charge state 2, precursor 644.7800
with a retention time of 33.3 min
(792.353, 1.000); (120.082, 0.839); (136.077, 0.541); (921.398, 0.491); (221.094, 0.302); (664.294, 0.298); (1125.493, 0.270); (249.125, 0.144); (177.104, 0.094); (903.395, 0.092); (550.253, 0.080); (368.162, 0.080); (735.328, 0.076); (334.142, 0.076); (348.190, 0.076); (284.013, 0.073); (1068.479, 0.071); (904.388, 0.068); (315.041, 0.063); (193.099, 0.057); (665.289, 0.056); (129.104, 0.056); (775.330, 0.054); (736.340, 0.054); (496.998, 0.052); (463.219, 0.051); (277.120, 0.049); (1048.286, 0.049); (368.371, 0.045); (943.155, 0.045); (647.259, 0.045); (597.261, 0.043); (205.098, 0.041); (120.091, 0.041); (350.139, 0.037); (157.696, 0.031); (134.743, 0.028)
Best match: YGFEGANSN[Deamidated]NSK, probable
Chemical formula: C54H77N15O22
Calculated monoisotopic mass: 1287.5368 Da
Mass error: +6.7 ppm
Backbone bonds with an ion: 9 of 11
Precursor neutral mass: 1287.545 Da
Order not fixed by the main ion series: N10-K12
Marked peaks: 120.082 imm. F, 129.104 y1-H2O+, 136.077 imm. Y, 177.104 GF-CO internal, 193.099 a2+, 205.098 GF internal, 221.094 b2+, 249.125 FE-CO internal, 277.120 FE internal, 334.142 GFE internal, 348.190 y3+, 368.162 b3+, 463.219 y4+, 550.253 y5+, 647.259 y6-NH3+, 664.294 y6+, 735.328 y7+, 775.330 y8-NH3+, 792.353 y8+, 903.395 y9-H2O+, 921.398 y9+, 1068.479 y10+, 1125.493 y11+

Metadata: The biological source of the sample is Homo sapiens. Ion dissociation was performed by HCD.